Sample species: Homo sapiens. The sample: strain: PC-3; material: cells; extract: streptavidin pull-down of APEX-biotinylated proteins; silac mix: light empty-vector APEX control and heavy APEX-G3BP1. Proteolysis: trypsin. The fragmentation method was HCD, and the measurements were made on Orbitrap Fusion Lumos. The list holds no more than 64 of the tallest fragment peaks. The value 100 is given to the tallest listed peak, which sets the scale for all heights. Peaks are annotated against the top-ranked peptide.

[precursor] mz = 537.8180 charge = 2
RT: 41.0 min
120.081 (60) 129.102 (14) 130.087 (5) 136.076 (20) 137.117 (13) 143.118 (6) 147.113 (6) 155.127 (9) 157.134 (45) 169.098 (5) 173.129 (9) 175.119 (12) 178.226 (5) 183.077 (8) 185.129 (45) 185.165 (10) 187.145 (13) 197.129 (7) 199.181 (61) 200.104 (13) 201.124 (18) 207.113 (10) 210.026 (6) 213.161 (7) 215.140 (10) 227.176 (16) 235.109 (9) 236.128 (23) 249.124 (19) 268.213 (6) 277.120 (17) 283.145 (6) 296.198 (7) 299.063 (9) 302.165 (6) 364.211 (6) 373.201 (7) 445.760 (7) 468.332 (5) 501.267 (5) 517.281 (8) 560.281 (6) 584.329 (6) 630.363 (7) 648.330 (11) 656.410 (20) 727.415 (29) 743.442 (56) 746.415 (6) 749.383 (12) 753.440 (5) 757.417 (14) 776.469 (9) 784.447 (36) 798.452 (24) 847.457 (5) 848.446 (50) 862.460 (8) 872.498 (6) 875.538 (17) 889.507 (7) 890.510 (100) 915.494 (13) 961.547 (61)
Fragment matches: 120.081 (imm. F), 137.117 (y1-H2O+), 155.127 (y1+), 157.134 (a2+), 185.129 (b2+), 268.213 (y2+), 445.760 (y8++), 468.332 (y4+), 656.410 (y6+), 743.442 (y7+), 872.498 (y8-H2O+), 890.510 (y8+), 961.547 (y9+)
ID: IAFSSTSLLK(+8), probability 99%
Modified residues: a heavy SILAC label on K10 | Formula: C43[13C]6H83N9[15N]2O15 | Calculated monoisotopic mass: 1073.6212 Da | Error: +0.2 ppm | Share of listed intensity explained: 40% | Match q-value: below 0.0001 | Protein: Acyl-coenzyme A thioesterase 9, mitochondrial (ACOT9, Q9Y305) | Protein's organism: Homo sapiens | Precursor neutral mass: 1073.621 Da